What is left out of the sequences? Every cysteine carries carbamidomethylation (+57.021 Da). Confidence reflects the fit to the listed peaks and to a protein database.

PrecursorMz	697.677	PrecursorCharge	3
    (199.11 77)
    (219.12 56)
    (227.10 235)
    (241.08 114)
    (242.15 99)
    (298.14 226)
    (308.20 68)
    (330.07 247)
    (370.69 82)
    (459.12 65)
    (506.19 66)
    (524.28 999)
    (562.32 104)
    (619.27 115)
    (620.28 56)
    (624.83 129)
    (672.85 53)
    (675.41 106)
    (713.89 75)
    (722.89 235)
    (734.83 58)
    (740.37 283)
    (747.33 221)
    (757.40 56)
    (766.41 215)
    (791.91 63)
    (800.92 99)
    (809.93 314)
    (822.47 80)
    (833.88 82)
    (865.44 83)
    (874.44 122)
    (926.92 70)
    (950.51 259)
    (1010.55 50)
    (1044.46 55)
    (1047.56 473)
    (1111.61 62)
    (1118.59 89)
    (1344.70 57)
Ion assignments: 740.37 (y(6)); 370.69 (y(6)^2+); 950.51 (y(8) +PL); 1047.56 (y(9) +P); 524.28 (y(9)^2+); 1118.59 (y(10) +A); 1344.70 (y(12) +PE); 672.85 (y(12)^2+); 865.44 (y(16)^2+); 506.19 (b(5)); 619.27 (b(6) +I); 747.33 (b(7) +Q); 1044.46 (b(10) +PEA); 298.14 (b(3)-64); 219.12 (a(2)); 199.11 (int PE-28); 227.10 (int PE); 242.15 (int IQ); 308.20 (int PPL)
Peptide call: M[+15.9949]VDSGIQPEAPPLPAAYYR, 90%
Modifications: oxidation on M1
Calculated mass: 2090.0143 Da
Share of listed intensity explained: 60%
Cleavages seen: 8 of 18
Source protein: Bromodomain and PHD finger-containing protein 3 (BRPF3, Q9ULD4)
Protein's organism: Homo sapiens

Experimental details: The material is from Homo sapiens. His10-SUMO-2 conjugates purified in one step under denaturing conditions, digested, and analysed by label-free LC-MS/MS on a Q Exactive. Conditions of this sample: strain: U2OS; treatment: hydroxyurea; time: 2 h; extract: His10-SUMO-2 conjugate purification (denaturing). enzyme=trypsin. How were the ions fragmented? By HCD.